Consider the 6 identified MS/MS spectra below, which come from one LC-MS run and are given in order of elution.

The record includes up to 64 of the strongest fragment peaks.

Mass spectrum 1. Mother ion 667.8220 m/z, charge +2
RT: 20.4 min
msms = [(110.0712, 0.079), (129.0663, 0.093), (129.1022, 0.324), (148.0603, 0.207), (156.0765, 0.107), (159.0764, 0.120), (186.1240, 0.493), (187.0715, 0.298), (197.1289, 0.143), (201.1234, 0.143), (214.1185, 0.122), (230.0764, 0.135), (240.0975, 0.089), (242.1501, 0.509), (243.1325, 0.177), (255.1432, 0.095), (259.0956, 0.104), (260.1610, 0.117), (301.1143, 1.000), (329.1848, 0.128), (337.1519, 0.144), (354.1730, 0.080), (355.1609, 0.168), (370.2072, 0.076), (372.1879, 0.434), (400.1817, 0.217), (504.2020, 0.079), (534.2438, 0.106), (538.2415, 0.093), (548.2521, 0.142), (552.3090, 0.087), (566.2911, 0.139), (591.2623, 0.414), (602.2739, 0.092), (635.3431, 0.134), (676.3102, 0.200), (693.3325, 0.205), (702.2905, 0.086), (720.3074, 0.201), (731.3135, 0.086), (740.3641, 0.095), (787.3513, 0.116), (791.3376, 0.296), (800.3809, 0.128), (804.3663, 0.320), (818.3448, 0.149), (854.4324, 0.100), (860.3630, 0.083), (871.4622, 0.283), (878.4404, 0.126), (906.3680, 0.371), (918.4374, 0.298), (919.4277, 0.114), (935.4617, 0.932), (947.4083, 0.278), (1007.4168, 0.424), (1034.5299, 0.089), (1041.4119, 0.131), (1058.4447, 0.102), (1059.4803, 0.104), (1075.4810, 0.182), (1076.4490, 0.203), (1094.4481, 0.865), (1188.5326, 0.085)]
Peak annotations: 260.1610 is y(2) +QI, 878.4404 is y(7), 935.4617 is y(8) +G, 1034.5299 is y(9) +V, 187.0715 is b(2) +AD, 301.1143 is b(3) +N, 400.1817 is b(4) +V, 800.3809 is b(8), 1075.4810 is b(10) +M(+15.99)Q, 538.2415 is b(10) 2+, 602.2739 is b(11) 2+ +Q, 242.1501 is y(2)-H2O, 243.1325 is y(2)-NH3, 370.2072 is y(3)-H2O, 871.4622 is y(8)-CH4SO, 918.4374 is y(8)-NH3, 1058.4447 is b(10)-NH3, 159.0764 is a(2), 372.1879 is a(4)
Best match: ADNVGSKQM(+15.99)QQI
Reliability: 99%
Mods: oxidation on M9
Calculated monoisotopic mass: 1333.6296 Da
Mass error: -0.1 ppm

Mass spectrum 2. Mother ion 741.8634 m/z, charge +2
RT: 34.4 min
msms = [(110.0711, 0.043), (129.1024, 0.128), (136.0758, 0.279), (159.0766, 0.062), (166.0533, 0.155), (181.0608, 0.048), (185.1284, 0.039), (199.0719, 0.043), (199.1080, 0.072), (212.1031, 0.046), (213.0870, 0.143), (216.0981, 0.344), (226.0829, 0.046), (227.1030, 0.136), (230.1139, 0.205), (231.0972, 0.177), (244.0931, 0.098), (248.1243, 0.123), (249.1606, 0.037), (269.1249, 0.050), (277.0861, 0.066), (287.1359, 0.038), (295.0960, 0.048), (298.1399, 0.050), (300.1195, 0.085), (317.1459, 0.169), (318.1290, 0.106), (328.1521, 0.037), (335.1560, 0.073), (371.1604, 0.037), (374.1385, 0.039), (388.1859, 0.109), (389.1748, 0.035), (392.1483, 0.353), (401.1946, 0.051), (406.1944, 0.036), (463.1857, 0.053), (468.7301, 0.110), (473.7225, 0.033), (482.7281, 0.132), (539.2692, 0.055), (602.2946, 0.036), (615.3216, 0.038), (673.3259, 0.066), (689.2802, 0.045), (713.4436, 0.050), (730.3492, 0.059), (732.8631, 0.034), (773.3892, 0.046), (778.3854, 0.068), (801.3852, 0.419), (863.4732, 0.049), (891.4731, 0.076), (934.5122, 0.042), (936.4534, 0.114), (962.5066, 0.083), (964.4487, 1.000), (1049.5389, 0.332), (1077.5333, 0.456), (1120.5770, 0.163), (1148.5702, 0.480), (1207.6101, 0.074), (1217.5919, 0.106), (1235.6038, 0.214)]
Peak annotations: 248.1243 is y(2) +QT, 335.1560 is y(3) +S, 406.1944 is y(4) +A, 602.2946 is b(6), 673.3259 is b(7) +A, 730.3492 is b(8) +G, 801.3852 is b(9) +A, 401.1946 is b(9) 2+, 964.4487 is b(10) +Y, 482.7281 is b(10) 2+, 1077.5333 is b(11) +I, 539.2692 is b(11) 2+, 1148.5702 is b(12) +A, 1235.6038 is b(13) +S, 230.1139 is y(2)-H2O, 231.0972 is y(2)-NH3, 317.1459 is y(3)-H2O, 318.1290 is y(3)-NH3, 388.1859 is y(4)-H2O, 473.7225 is b(10)-H2O 2+, 1217.5919 is b(13)-H2O, 159.0766 is a(2), 773.3892 is a(9), 936.4534 is a(10), 1049.5389 is a(11), 1120.5770 is a(12), 1207.6101 is a(13), 732.8631 is precursor-H2O 2+, 185.1284 is internal IA, 216.0981 is internal SQ, 269.1249 is internal ASQ-H2O, 287.1359 is internal ASQ, 136.0758 is imm(Y)
Best match: ADSRATAGAYIASQT
Reliability: 99%
Mods: none
Calculated monoisotopic mass: 1481.7110 Da
Mass error: +0.8 ppm

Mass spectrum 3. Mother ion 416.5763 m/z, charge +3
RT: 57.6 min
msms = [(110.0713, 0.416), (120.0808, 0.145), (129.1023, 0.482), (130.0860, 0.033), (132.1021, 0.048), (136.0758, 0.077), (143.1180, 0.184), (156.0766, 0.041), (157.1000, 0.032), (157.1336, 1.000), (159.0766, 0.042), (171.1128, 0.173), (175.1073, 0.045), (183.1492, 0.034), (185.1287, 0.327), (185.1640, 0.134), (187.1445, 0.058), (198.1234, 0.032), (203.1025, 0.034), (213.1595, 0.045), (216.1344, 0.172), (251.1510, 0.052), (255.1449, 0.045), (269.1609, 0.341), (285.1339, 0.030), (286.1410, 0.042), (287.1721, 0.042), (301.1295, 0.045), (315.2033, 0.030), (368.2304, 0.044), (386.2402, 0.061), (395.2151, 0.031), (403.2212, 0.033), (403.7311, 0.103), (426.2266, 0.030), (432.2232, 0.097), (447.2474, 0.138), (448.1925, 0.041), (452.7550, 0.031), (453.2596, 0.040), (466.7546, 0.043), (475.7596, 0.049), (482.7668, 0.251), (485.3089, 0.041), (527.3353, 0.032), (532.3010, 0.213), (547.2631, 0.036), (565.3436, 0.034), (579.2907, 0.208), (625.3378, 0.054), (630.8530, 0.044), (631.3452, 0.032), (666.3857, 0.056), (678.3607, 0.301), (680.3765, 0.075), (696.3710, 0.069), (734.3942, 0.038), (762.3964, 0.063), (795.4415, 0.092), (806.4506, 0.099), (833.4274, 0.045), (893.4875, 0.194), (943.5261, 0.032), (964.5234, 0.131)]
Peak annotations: 132.1021 is y(1) +L, 269.1609 is y(2) +H, 432.2232 is y(3) +Y, 579.2907 is y(4) +F, 678.3607 is y(5) +V, 806.4506 is y(6) +K, 403.7311 is y(6) 2+, 893.4875 is y(7) +S, 447.2474 is y(7) 2+, 964.5234 is y(8) +A, 482.7668 is y(8) 2+, 532.3010 is y(9) 2+ +V, 185.1287 is b(2) +AL, 251.1510 is y(2)-H2O, 395.2151 is y(6)-NH3 2+, 157.1336 is a(2), 143.1180 is internal VA-CO, 159.0766 is internal AS, 171.1128 is internal VA, 185.1640 is internal LV-CO, 198.1234 is internal SK-H2O, 213.1595 is internal LV, 216.1344 is internal SK, 287.1721 is internal ASK, 301.1295 is internal YH, 315.2033 is internal SKV, 386.2402 is internal VASK, 547.2631 is internal VFYH, 110.0713 is imm(H), 120.0808 is imm(F), 136.0758 is imm(Y)
Best match: ALVASKVFYHL
Reliability: 99%
Mods: none
Calculated monoisotopic mass: 1246.7074 Da
Mass error: -0.3 ppm

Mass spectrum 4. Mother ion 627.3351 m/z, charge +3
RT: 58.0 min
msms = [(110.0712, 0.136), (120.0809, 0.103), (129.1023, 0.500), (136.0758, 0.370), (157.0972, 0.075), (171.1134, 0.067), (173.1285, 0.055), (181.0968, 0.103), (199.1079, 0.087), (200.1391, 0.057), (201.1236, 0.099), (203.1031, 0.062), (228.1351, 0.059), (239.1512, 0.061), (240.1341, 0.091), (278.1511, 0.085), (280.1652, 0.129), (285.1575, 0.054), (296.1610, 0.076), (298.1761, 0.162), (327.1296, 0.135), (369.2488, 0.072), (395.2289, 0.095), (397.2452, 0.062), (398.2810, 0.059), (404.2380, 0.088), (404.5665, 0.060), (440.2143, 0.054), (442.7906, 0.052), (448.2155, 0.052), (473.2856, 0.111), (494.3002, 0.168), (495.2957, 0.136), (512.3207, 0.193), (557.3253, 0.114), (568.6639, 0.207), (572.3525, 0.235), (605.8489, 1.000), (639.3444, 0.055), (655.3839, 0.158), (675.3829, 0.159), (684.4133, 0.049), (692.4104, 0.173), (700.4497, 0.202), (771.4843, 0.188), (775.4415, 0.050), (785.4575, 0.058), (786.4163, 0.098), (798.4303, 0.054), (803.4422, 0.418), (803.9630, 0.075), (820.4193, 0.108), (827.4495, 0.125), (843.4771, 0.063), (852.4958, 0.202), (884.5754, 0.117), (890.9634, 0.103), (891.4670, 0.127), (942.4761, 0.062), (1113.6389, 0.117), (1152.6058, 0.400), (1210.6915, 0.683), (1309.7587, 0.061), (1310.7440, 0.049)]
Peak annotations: 827.4495 is y(6), 942.4761 is y(7) +D, 1152.6058 is y(9) +PL, 890.9634 is y(15) 2+, 157.0972 is b(2) +VG, 228.1351 is y(2)-H2O, 129.1023 is a(2), 136.0758 is imm(Y), 891.4670 is y(15) 2+ 13C
Best match: VGESVQKPLDYYRVNL
Reliability: 90%
Mods: none
Calculated monoisotopic mass: 1878.9840 Da
Mass error: -0.3 ppm
Likely also present: KVGINYQPPTVVPGGDLAKVQRAV/4 at m/z 627.36, with 473.2856 is y(4), 512.3207 is b(5), 572.3525 is y(5), 675.3829 is b(6), 700.4497 is y(6), 771.4843 is y(7), 803.4422 is b(7), 1113.6389 is y(11), 1210.6915 is y(12), 1309.7587 is y(13)

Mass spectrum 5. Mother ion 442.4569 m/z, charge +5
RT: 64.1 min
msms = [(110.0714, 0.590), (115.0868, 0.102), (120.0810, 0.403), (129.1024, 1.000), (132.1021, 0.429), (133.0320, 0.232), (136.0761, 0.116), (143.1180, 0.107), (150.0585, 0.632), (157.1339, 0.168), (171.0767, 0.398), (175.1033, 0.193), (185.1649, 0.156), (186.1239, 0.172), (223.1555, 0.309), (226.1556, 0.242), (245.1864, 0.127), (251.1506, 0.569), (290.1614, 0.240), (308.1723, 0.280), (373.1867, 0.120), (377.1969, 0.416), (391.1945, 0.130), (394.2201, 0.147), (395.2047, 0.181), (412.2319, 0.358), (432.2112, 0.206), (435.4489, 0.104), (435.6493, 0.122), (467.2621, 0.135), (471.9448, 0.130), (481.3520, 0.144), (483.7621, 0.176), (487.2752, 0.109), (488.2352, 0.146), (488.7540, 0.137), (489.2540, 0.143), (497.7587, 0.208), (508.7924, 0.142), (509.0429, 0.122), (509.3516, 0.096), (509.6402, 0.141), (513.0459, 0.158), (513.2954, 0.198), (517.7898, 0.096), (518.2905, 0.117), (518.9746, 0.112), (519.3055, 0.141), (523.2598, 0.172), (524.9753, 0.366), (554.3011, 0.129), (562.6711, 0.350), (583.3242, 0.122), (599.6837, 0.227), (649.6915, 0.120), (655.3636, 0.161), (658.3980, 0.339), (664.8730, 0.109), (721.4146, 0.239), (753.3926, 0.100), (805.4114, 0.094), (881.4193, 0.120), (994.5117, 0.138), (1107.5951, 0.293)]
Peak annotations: 132.1021 is y(1) +L, 245.1864 is y(2) +L, 805.4114 is y(7), 467.2621 is y(8) 2+ +K, 524.9753 is y(13) 3+, 562.6711 is y(14) 3+ +L, 251.1506 is b(2) +HL, 308.1723 is b(3) +G, 395.2047 is b(4) +S, 523.2598 is b(5) +Q, 517.7898 is b(9) 2+, 655.3636 is b(17) 3+, 721.4146 is y(12)-H2O 2+, 290.1614 is b(3)-H2O, 377.1969 is b(4)-H2O, 223.1555 is a(2), 110.0714 is imm(H), 518.2905 is b(9) 2+ 13C
Best match: HLGSQLLRELKKMDDKALL
Reliability: 99%
Mods: none
Calculated monoisotopic mass: 2207.2460 Da
Mass error: +1.0 ppm

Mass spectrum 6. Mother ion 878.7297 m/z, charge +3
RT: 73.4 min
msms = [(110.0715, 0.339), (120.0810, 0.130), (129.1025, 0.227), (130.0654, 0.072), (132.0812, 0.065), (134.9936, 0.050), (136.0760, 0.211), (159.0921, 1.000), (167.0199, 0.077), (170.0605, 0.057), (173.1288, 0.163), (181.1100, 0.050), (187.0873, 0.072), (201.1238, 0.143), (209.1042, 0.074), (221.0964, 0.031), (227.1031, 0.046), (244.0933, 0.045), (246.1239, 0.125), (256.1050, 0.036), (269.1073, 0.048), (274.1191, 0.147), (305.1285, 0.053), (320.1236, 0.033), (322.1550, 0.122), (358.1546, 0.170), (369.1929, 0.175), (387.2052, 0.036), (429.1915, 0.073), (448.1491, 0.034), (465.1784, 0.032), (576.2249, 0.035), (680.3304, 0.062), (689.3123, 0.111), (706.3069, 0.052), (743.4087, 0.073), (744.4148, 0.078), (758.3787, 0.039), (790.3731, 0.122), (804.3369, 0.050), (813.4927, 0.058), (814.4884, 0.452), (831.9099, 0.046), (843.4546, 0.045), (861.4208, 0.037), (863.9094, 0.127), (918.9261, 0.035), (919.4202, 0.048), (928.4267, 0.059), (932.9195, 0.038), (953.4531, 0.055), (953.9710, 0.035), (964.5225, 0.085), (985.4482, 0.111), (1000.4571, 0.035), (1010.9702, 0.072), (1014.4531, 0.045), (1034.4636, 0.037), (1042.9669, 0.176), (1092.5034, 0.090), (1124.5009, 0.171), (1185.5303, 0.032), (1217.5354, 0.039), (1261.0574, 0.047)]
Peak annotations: 221.0964 is y(2) +MA, 358.1546 is y(3) +H, 429.1915 is y(4) +A, 576.2249 is y(5) +M(+15.99), 689.3123 is y(6) +L, 804.3369 is y(7) +D, 680.3304 is y(12) 2+, 790.3731 is y(14) 2+ +GY, 863.9094 is y(15) 2+ +F, 928.4267 is y(16) 2+ +E, 985.4482 is y(17) 2+ +N, 1042.9669 is y(18) 2+ +D, 1124.5009 is y(19) 2+ +Y, 1217.5354 is y(20) 2+ +W, 1261.0574 is y(21) 2+ +S, 201.1238 is b(2) +IS, 387.2052 is b(3) +W, 758.3787 is y(14)-CH4SO 2+, 831.9099 is y(15)-CH4SO 2+, 919.4202 is y(16)-H2O 2+, 953.4531 is y(17)-CH4SO 2+, 1010.9702 is y(18)-CH4SO 2+, 1034.4636 is y(18)-NH3 2+, 1092.5034 is y(19)-CH4SO 2+, 1185.5303 is y(20)-CH4SO 2+, 369.1929 is b(3)-H2O, 173.1288 is a(2), 181.1100 is internal AH-CO, 209.1042 is internal AH, 244.0933 is internal NE, 246.1239 is internal SW-CO, 269.1073 is internal HM, 274.1191 is internal SW, 465.1784 is internal WYD, 110.0715 is imm(H), 120.0810 is imm(F), 136.0760 is imm(Y), 159.0921 is imm(W)
Best match: ISWYDNEFGYSNRVVDLM(+15.99)AHMA
Reliability: 99%
Mods: oxidation on M18
Calculated monoisotopic mass: 2633.1679 Da
Mass error: -0.2 ppm

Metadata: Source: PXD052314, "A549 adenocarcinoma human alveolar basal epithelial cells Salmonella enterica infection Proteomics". The study's record names Escherichia coli and Homo sapiens. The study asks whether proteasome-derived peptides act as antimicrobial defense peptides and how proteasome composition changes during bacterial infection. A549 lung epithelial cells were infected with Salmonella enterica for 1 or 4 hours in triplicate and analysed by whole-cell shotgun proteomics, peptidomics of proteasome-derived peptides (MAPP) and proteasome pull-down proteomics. Sample conditions: strain: A549; material: cells. These are peptides measured without any protease digest. Fragmentation was carried out by HCD, with Orbitrap Exploris 480 as the instrument.